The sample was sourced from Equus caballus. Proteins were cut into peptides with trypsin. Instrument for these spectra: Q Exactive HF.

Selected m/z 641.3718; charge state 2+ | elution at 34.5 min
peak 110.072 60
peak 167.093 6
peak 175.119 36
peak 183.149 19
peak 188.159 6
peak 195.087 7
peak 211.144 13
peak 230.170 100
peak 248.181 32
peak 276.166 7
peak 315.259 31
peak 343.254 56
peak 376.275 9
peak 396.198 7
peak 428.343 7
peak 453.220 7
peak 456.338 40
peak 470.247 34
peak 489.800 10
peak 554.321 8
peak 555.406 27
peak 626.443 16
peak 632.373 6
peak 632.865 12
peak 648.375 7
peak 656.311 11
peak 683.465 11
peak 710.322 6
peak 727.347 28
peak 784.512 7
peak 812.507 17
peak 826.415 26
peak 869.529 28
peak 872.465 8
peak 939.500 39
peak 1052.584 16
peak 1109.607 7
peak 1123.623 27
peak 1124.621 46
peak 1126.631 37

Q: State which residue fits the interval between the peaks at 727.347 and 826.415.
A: With a residue mass of 99.068, valine (V) matches the gap of 99.068.

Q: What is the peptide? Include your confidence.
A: [TMT6plex]-LLVAGEGHTR
Match confidence: 99%
Lower-ranked matches: n/a

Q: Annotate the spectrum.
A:
Imm-H: 110.072
internal GH-CO: 167.093
y_1: 175.119
internal GH: 195.087
intact tag: 230.170
y_2: 276.166
a_1: 315.259
b_1: 343.254
y_3-NH3: 396.198
a_2: 428.343
y_4-NH3: 453.220
b_2: 456.338
y_4: 470.247
b_9++: 554.321
b_3: 555.406
b_4: 626.443
precursor-H2O++: 632.373
precursor-NH3++: 632.865
y_6: 656.311
b_5: 683.465
y_7-NH3: 710.322
y_7: 727.347
a_6: 784.512
b_6: 812.507
y_8: 826.415
b_7: 869.529
y_9: 939.500

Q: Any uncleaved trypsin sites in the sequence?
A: It has none.

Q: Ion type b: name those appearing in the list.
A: b1, b2, b3, b4, b5, b6, b7 and b9.

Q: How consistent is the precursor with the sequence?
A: We calculate m/z 641.3775, so the error is -8.8 ppm.